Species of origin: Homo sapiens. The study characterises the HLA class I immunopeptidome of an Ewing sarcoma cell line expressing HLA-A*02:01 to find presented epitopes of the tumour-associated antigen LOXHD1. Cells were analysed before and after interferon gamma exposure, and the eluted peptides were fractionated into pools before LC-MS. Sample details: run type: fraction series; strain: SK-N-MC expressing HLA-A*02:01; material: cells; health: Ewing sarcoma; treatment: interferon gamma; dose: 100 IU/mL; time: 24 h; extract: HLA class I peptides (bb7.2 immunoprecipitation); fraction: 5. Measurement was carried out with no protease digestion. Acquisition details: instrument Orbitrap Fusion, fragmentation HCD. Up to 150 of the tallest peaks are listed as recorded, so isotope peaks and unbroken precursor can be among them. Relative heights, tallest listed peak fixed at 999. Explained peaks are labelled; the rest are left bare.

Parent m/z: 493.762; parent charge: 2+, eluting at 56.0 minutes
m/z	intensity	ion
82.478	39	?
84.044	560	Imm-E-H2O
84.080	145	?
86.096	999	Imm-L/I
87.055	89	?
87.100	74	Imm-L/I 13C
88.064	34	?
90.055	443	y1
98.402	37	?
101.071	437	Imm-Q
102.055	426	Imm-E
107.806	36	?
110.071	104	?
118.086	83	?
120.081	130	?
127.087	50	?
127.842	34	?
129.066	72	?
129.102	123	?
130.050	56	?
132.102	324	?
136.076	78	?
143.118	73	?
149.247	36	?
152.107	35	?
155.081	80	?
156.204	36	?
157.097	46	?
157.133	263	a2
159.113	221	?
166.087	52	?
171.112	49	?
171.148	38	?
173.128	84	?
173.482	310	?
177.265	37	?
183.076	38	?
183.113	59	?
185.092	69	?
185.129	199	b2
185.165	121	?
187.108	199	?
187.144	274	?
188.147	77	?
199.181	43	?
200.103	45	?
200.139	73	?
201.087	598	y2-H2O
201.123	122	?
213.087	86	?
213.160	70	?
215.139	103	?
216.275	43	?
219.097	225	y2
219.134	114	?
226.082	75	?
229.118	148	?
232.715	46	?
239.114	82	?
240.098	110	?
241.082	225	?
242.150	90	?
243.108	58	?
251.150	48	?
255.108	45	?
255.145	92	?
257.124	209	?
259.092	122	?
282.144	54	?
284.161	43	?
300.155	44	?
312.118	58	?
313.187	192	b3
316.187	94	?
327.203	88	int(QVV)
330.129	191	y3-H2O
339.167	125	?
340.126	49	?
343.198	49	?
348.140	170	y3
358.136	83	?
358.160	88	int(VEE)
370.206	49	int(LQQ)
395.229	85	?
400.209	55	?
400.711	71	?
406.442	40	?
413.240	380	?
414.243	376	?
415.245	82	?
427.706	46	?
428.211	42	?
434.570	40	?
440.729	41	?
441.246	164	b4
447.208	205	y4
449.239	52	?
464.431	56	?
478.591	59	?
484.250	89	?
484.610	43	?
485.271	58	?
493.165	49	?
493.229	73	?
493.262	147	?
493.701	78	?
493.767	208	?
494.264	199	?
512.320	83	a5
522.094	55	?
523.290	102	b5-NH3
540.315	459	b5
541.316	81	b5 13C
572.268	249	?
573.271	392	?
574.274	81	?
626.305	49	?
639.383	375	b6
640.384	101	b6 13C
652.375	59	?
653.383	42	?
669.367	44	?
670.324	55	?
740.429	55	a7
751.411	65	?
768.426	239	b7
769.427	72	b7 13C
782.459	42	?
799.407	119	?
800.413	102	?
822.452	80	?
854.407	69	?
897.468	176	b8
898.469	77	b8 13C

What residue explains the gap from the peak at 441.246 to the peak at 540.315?
The residue mass of valine (V) is 99.068, which matches the gap of 99.069.

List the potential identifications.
{"ALQQVVEEA": "firm"}
Probable co-eluting peptide: TLQNDPPSL (2+), giving y1 132.102, b2 215.139, y2 219.134, y3 316.187, b3 343.198, y4 413.240, b5 572.268